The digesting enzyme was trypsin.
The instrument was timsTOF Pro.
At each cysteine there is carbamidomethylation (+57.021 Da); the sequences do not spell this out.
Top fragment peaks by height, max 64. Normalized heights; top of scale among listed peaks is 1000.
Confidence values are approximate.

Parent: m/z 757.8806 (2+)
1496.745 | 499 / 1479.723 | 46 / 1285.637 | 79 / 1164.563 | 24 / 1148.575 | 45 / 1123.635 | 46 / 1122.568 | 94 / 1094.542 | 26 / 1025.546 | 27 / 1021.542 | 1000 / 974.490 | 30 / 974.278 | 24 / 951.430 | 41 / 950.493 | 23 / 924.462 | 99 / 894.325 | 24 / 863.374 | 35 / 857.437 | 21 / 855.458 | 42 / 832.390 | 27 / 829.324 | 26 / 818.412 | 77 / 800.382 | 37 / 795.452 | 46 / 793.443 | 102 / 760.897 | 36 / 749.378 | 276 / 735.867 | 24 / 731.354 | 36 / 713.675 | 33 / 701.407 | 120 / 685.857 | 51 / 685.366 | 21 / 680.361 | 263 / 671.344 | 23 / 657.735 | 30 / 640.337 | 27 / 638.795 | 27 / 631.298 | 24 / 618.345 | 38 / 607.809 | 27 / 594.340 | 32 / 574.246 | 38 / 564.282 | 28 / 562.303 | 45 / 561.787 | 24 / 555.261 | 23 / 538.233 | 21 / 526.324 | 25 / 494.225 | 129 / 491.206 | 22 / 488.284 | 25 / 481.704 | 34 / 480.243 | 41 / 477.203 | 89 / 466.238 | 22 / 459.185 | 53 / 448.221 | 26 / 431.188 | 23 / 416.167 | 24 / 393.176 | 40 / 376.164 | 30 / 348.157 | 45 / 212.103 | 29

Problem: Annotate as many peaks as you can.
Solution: 212.103 = b2-H2O; 393.176 = b3; 477.203 = b4-NH3; 480.243 = y4; 494.225 = b4; 561.787 = y10(2+); 574.246 = b5-NH3; 671.344 = PMISLE internal; 680.361 = y6; 749.378 = precursor-NH3(2+); 793.443 = y7; 1021.542 = y9; 1122.568 = y10; 1164.563 = b10; 1285.637 = y11

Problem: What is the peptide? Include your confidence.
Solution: QTYTPMISLEFGK, almost certain, 99%